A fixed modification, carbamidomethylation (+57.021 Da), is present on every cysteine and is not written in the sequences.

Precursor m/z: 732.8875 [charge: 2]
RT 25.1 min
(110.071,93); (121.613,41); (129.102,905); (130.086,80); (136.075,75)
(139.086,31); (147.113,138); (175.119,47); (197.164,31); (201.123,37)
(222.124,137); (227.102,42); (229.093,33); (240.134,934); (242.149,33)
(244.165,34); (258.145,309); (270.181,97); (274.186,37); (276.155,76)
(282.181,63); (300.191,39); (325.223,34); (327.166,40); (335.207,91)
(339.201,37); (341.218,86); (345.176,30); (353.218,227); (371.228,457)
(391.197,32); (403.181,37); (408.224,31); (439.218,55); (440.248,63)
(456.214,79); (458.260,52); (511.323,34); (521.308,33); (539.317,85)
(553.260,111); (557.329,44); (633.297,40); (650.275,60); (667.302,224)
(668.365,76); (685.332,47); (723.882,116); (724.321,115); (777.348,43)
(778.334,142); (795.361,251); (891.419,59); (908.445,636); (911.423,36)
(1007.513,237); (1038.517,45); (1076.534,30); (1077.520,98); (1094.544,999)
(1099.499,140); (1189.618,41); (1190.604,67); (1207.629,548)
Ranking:
1) EKISVLQNNYEK [high]
PTMs: none | Chemical formula: C64H105N17O22 | Calculated monoisotopic mass: 1463.7620 Da | Mass error: -1.1 ppm | Bond coverage: 11 of 11 | Observed mass: 1463.760 Da
Fragment ions:
147.113 y1
276.155 y2
439.218 y3
553.260 y4
667.302 y5
795.361 y6
908.445 y7
1007.513 y8
1094.544 y9
1207.629 y10
668.365 y11++
258.145 b2
371.228 b3
458.260 b4
557.329 b5
1189.618 b10
129.102 y1-H2O
130.086 y1-NH3
650.275 y5-NH3
777.348 y6-H2O
778.334 y6-NH3
891.419 y7-NH3
1076.534 y9-H2O
1077.520 y9-NH3
1190.604 y10-NH3
240.134 b2-H2O
353.218 b3-H2O
440.248 b4-H2O
539.317 b5-H2O
723.882 precursor-H2O++
201.123 internal IS
229.093 internal NN
242.149 internal LQ
282.181 internal ISV-H2O
300.191 internal ISV
341.218 internal VLQ
136.075 imm Y

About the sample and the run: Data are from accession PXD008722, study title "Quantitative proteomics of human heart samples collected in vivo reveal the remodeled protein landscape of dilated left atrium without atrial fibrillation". Taxon: Homo sapiens. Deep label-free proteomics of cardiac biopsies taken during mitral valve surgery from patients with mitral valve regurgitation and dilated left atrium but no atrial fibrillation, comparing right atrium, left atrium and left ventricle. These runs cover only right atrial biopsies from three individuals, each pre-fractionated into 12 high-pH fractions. Conditions of this sample: material: right atrium biopsy; clinical group: mitral valve regurgitation; fraction: 3. Cleavage enzyme: trypsin. Run on Q Exactive, fragmented with HCD.